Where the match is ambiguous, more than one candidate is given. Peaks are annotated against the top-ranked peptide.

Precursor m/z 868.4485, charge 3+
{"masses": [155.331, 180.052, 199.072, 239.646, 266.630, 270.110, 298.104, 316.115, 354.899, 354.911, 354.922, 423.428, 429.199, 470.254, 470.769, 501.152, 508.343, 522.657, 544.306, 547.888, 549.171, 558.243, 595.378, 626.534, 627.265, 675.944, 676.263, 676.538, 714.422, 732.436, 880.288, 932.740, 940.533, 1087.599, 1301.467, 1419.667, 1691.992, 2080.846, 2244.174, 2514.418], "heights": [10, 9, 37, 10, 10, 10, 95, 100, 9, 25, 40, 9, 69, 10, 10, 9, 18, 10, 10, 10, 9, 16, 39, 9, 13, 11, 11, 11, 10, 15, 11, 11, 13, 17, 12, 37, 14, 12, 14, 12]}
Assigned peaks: b3-H2O at 298.10 | b3 at 316.12 | b4 at 429.20 | y6^2+ at 470.77 | y2 at 508.34 | y7^2+ at 544.31 | b5 at 558.24 | y3 at 595.38 | b6-H2O at 627.27 | y4-H2O at 714.42 | y4 at 732.44 | y6 at 940.53 | y7 at 1087.60
Match: (ac)-GSELESAMETLINVFHAHSGK(tmtpro) [probable, 90%]
PTMs: acetylation on the N-terminus and a TMTpro tag on K21 | Chemical formula: C107[13C]7H180N28[15N]2O37S | Calculated monoisotopic mass: 2602.3022 Da | Precursor mass error: +8.2 ppm | Share of listed intensity explained: 52% | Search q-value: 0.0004 | Organism: Mus musculus | Observed mass: 2602.324 Da | Stretches of unproven order: G1-E3, S6-V14, H16-A17, G20-K21

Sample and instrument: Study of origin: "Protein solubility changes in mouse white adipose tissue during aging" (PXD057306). The material is from Mus musculus. Protease: trypsin. Instrument = Q Exactive HF; fragmentation = HCD.